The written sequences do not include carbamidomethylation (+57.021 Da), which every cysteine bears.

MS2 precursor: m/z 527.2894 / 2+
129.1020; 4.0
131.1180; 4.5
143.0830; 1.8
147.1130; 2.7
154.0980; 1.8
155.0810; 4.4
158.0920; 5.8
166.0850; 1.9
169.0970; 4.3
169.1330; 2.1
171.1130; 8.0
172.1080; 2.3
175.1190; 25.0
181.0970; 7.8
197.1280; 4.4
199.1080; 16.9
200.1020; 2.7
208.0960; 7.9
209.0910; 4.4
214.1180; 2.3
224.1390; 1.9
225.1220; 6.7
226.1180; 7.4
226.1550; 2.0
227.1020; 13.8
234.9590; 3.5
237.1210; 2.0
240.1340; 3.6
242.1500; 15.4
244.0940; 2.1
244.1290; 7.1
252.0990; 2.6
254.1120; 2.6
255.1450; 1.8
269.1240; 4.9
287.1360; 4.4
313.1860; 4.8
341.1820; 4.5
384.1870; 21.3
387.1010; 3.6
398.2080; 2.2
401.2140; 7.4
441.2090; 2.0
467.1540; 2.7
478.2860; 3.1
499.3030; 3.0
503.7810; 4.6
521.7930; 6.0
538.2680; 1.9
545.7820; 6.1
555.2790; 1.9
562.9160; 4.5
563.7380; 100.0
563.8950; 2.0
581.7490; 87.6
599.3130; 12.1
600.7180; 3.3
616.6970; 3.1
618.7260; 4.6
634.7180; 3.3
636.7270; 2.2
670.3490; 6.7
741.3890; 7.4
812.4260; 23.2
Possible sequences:
* LQAAAPTPER: very high
Modified residues: none | Chemical formula: C45H76N14O15 | Calculated mass: 1052.5615 Da | Error: +2.6 ppm | Intensity explained: 29% | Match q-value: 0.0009 | Source protein: Ribosome-binding protein 1 (MGAL_10B082617, A0A8B6D5B5) | Stretches of unproven order: L1-Q2, P6-T7, P8-E9
Explained peaks: {"y1-NH3+": 158.0920, "y1+": 175.1190, "int(AAA)": 214.1180, "b2-H2O+": 224.1390, "b2-NH3+": 225.1220, "int(AAP)": 240.1340, "b2+": 242.1500, "y2-NH3+": 287.1360, "b3+": 313.1860, "int(AAPT)": 341.1820, "y3-NH3+": 384.1870, "y3+": 401.2140, "y5+": 599.3130, "y6+": 670.3490, "y7+": 741.3890, "y8+": 812.4260}

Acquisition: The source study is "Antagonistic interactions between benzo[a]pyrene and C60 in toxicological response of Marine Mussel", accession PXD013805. The sample was sourced from Mytilus galloprovincialis. Conditions of this sample: material: digestive gland. Protein cleavage by trypsin. Acquired on LTQ Orbitrap Velos.